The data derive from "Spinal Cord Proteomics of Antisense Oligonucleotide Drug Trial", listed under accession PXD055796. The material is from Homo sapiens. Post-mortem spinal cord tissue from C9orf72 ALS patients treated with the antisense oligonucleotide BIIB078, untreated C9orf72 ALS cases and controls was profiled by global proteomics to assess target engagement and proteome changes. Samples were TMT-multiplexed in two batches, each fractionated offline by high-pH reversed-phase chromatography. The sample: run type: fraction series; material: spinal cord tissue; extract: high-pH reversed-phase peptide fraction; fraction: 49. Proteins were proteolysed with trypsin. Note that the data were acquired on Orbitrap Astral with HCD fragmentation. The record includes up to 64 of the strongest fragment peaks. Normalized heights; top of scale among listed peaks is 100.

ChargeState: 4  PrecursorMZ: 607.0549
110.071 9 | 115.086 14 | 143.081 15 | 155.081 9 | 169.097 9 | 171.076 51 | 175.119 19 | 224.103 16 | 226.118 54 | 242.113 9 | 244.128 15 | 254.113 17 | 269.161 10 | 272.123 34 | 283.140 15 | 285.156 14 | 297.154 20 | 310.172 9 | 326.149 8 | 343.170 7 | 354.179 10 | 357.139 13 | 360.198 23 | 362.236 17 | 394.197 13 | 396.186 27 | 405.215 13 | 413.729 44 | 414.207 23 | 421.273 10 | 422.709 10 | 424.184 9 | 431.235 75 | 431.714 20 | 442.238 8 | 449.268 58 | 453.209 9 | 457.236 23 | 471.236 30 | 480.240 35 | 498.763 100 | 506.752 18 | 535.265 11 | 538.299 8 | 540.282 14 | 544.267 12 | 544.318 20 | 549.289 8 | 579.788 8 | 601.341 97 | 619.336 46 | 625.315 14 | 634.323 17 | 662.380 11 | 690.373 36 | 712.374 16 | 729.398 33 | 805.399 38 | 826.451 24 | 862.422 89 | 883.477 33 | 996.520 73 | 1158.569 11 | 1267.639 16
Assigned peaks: y10^2 = 498.76, y6 = 601.34, b7 = 862.42, y4 = 431.24, y10 = 996.52, b2 = 449.27, internal PQ = 226.12, internal P[Oxidation]G = 171.08, b4 = 619.34, y8^2 = 413.73, b6 = 805.40, b5 = 690.37, internal P[Oxidation]GT = 272.12, y9 = 883.48, y7 = 729.40, internal P[Oxidation]GPQ = 396.19, y8 = 826.45, y4-17 = 414.21, y3 = 360.20, y5 = 544.32, internal PAGA = 297.15, y1 = 175.12, y13^2 = 634.32, internal P[Oxidation]GT-18 = 254.11, b1 = 362.24, y13 = 1267.64, y7-17 = 712.37, internal P[Oxidation]G-28 = 143.08, internal GPQ = 283.14, y11-18^2 = 540.28, y13-18^2 = 625.32, internal P[Oxidation]GAD = 357.14, y8-17^2 = 405.22, a5 = 662.38, b11 = 1158.57, a2 = 421.27, internal GP = 155.08, internal P[Oxidation]GPQG = 453.21, internal P[Oxidation]GA = 242.11, internal PA = 169.10, y9^2 = 442.24, y11^2 = 549.29, y3-17 = 343.17
Matches: {"[TMTpro]-GSP[Oxidation]GADGPAGAP[Oxidation]GTP[Oxidation]GPQGIAGQR": "moderate"}
Measured neutral mass: 2424.190 Da